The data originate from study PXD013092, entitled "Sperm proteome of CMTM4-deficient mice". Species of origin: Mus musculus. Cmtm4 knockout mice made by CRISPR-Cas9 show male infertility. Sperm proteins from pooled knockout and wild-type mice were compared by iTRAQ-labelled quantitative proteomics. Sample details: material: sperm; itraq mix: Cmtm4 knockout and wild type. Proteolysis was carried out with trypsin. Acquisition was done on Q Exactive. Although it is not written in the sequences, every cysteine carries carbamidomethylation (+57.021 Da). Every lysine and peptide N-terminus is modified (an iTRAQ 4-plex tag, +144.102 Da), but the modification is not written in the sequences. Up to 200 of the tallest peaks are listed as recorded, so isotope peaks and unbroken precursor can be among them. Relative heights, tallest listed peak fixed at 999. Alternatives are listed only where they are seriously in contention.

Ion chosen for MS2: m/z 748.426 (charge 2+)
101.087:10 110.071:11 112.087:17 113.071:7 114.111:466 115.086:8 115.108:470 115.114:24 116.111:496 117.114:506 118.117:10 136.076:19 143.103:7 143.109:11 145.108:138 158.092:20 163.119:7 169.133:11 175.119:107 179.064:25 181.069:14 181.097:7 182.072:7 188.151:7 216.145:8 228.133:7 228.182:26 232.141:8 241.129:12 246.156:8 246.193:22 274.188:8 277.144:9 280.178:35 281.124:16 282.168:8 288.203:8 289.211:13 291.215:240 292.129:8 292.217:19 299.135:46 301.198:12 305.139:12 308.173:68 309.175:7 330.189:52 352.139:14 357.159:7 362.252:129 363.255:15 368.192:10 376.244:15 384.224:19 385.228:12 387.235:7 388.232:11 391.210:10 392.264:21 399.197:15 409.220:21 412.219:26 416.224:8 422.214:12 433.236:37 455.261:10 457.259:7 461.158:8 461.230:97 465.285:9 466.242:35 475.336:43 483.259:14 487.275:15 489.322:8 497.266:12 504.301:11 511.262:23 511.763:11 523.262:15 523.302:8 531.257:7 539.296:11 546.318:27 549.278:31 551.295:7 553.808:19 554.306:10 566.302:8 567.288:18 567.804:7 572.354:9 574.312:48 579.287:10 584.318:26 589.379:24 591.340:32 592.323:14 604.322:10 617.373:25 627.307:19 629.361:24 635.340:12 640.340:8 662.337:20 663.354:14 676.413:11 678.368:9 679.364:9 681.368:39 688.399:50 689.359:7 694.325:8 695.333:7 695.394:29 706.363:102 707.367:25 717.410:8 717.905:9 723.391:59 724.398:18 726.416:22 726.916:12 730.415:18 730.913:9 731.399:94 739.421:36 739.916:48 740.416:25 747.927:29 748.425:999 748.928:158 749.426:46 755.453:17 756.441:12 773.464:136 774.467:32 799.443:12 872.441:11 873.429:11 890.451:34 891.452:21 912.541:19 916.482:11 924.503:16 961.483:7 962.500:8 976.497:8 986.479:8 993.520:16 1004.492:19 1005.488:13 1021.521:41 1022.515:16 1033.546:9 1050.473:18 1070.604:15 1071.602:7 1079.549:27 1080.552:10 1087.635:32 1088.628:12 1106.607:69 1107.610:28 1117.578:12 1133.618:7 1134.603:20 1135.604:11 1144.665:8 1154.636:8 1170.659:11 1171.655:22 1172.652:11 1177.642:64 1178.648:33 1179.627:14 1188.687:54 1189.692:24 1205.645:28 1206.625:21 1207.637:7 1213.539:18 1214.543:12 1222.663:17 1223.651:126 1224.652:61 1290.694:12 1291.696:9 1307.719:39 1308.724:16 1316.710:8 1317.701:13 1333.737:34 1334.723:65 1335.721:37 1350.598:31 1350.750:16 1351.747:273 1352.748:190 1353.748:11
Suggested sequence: YTGTRPSNLAK (confidence 99%)
Modifications: only the fixed ones; Molecular formula: C60[13C]6H110N18[15N]2O19; Intensity explained: 66%; Precursor neutral mass: 1494.837 Da; Order not shown by the fragments: none
Matched peaks: 748.425 precursor++; 117.114 reporter; 116.111 reporter; 115.108 reporter; 114.111 reporter; 291.215 y1; 748.928 precursor++ isotope; 145.108 intact tag; 773.464 y6; 362.252 y2; 706.363 b5-NH3; 1106.607 a9; 308.173 b1; 1177.642 a10; 723.391 b5; 1188.687 y10; 739.916 precursor-NH3++; 299.135 internal PSN; 749.426 precursor++ 2nd isotope; 475.336 y3; 1021.521 b8; 739.421 precursor-H2O++; 466.242 b3; 280.178 a1; 890.451 b7-NH3; 1178.648 a10 isotope; 774.467 y6 isotope; 1087.635 y9; 549.278 b4-H2O; 695.394 a5; 1205.645 b10; 1107.610 a9 isotope; 412.219 internal PSNL; 740.416 precursor-NH3++ isotope; 707.367 b5-NH3 isotope; 1189.692 y10 isotope; 115.114 reporter; 589.379 y4; 511.262 b8++; 1171.655 y10-NH3; 409.220 b2; 891.452 b7-NH3 isotope; 1134.603 b9; 1004.492 b8-NH3; 912.541 y7-NH3; 292.217 y1 isotope; 136.076 immonium Y; 724.398 b5 isotope; 567.288 b4; 112.087 immonium R-NH3; 755.453 y6-H2O; 281.124 internal PSN-H2O; 993.520 a8; 1070.604 y9-NH3; 363.255 y2 isotope; 483.259 internal PSNLA; 1005.488 b8-NH3 isotope; 1117.578 b9-NH3; 756.441 y6-NH3; 511.763 b8++ isotope; 1135.604 b9 isotope; 676.413 y5; 1172.652 y10-NH3 isotope; 539.296 a4; 118.117 reporter isotope; 391.210 b2-H2O; 465.285 y7++; 572.354 y4-NH3; 274.188 y1-NH3; 416.224 internal TGTR; 387.235 y6++; 567.804 b9++; 1071.602 y9-NH3 isotope; 309.175 b1 isotope